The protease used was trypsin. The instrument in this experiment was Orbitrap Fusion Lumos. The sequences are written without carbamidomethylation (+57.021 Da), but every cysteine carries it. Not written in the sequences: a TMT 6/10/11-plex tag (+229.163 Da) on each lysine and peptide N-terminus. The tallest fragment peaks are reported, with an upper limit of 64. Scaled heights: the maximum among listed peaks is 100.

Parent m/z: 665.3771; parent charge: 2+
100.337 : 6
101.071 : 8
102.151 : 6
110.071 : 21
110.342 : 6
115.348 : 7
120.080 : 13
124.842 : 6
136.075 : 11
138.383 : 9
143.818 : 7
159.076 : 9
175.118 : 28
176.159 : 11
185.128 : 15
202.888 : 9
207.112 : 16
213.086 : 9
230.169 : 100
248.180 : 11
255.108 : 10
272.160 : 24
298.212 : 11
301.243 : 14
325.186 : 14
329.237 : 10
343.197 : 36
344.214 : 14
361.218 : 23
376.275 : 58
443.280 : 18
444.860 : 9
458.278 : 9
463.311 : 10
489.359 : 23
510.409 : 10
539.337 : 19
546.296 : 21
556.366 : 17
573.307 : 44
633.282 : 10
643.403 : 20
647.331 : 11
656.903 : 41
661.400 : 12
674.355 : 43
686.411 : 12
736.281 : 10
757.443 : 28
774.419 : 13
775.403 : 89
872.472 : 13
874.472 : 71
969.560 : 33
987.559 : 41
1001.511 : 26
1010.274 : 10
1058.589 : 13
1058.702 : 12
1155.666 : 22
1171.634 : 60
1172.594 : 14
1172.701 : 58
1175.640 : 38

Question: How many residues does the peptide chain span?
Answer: Its length is 7 residues.

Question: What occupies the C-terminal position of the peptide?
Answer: Lysine (K).

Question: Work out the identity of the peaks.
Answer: y1 +K = 376.275; y2 +Y = 539.337; y3 +F = 686.411; y4 +A = 757.443; y5 +D = 872.472; y6 +E = 1001.511; b1 +V = 329.237; b2 +E = 458.278; b3 +D = 573.307; a1 = 301.243; F immonium = 120.080; Y immonium = 136.075; cleaved tag = 230.169

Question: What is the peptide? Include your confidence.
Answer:
1) VEDAFYK	0.99

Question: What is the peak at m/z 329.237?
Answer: m/z: 329.237 | Ion: b1 | Description: the first residue (V), charge 1+

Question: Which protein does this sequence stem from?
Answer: Mitochondrial transcription rescue factor 1 C-terminal domain-containing protein (MTRES1, A0ABI7VWH5), residues 209 to 215.

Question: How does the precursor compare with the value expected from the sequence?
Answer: The error is +1.1 ppm relative to the theoretical m/z of 665.3764.

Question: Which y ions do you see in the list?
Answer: y1, y2, y3, y4, y5 and y6.